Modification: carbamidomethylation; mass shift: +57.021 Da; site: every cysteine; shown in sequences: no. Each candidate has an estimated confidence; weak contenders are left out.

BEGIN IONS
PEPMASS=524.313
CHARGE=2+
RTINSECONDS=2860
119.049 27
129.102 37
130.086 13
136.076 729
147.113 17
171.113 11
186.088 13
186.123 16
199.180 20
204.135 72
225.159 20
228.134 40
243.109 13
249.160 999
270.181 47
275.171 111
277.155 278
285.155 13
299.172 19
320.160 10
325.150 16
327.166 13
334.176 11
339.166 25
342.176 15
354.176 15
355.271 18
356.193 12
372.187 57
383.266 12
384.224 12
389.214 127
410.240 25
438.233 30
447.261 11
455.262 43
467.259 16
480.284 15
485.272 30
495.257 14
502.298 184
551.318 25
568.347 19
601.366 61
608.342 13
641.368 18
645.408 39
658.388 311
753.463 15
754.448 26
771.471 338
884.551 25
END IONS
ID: YLLGVLNAGK
Probability: 0.99
PTMs: none | Protein: T-cell surface glycoprotein CD1b (CD1B, P29016) | Organism: Homo sapiens | Measured neutral mass: 1046.611 Da
Fragment assignments:
249.160,a2
136.076,imm(Y)
771.471,y8
658.388,y7
277.155,b2
502.298,y5
389.214,y4
275.171,y3
204.135,y2
601.366,y6
372.187,y4-NH3
270.181,internal LGV
228.134,internal LN
129.102,y1-H2O
485.272,y5-NH3
754.448,y8-NH3
884.551,y9
299.172,internal LNA
641.368,y7-NH3
147.113,y1
186.123,y2-H2O
186.088,internal NA
243.109,internal NAG
130.086,y1-NH3
383.266,internal LLGV
356.193,internal LNAG
384.224,internal GVLN
171.113,internal LG
447.261,b4

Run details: The sample is from Homo sapiens. Protease used: trypsin. The technique used to fragment the peptides was HCD.